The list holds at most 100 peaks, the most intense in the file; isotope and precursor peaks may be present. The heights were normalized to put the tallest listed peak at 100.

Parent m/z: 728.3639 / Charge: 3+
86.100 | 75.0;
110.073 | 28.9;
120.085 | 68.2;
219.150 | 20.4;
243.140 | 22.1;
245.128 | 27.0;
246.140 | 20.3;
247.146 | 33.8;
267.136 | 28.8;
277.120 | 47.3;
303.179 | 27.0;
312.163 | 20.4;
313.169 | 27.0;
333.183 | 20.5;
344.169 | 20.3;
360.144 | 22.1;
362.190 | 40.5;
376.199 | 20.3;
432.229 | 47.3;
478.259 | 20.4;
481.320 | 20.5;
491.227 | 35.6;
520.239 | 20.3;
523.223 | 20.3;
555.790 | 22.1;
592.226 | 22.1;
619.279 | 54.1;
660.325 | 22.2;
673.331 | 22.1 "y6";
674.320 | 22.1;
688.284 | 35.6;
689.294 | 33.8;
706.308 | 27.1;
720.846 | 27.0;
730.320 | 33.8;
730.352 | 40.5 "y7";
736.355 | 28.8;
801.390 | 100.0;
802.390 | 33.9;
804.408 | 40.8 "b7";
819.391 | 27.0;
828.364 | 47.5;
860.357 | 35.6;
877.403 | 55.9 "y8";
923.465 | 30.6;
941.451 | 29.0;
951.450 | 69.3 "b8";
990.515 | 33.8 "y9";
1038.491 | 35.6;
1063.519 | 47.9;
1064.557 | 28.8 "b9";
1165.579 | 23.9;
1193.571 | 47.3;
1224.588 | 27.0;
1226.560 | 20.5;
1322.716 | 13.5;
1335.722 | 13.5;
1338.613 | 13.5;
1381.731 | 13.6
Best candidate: SREFIGNFLELFGPDGAWK
How sure: good
PTMs: none
Elemental formula: C103H147N25O28
Mass error: -6.8 ppm
Cleavages seen: 7 of 18
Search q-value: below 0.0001
Organism: Homo sapiens
Stretches of unproven order: S1-N7, P14-K19

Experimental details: Derived from Homo sapiens. Experimental condition: strain: 201B7 induced pluripotent stem cell line (passage 32); material: cell lysate tryptic digest. Protein digestion was performed with trypsin. Acquired on TripleTOF 5600.